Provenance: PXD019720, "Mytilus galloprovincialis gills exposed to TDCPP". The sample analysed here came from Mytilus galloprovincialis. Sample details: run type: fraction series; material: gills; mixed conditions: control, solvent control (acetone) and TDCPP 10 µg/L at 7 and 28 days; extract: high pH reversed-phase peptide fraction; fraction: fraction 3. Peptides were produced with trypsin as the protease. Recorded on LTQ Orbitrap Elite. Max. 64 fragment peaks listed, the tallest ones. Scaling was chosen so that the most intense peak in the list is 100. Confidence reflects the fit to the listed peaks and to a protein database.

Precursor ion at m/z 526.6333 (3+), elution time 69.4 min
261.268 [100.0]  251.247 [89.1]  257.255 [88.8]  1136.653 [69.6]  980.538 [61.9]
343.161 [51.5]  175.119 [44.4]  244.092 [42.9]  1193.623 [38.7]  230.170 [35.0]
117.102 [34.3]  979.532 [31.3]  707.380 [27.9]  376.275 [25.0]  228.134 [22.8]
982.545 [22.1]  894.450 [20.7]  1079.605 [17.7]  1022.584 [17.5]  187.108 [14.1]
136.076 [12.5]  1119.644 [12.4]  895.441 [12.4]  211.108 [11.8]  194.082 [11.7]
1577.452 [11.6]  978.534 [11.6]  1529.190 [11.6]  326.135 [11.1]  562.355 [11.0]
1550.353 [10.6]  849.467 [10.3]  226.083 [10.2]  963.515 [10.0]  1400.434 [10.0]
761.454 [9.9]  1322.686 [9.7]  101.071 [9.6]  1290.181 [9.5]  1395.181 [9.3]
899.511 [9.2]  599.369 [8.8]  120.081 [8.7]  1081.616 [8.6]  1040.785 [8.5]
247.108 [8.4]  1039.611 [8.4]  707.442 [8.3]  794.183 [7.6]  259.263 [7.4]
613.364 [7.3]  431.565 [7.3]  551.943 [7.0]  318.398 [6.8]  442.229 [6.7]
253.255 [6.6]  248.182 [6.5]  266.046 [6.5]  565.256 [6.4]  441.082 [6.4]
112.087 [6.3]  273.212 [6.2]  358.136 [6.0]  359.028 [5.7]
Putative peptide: VQDVPSGK(+229.16)SYLR - 0.75
Peak identities:
y1 175.119
y7 1039.611
y8 1136.653
b2 228.134
b3 343.161
b4 442.229
y8-NH3 1119.644
b2-NH3 211.108
b3-NH3 326.135
b8-H2O 1022.584
int. PSGK(+229.16) 599.369
int. PSGK(+229.16)SY 849.467
imm. Q 101.071
imm. R-NH3 112.087
imm. Y 136.076
tag ion 230.170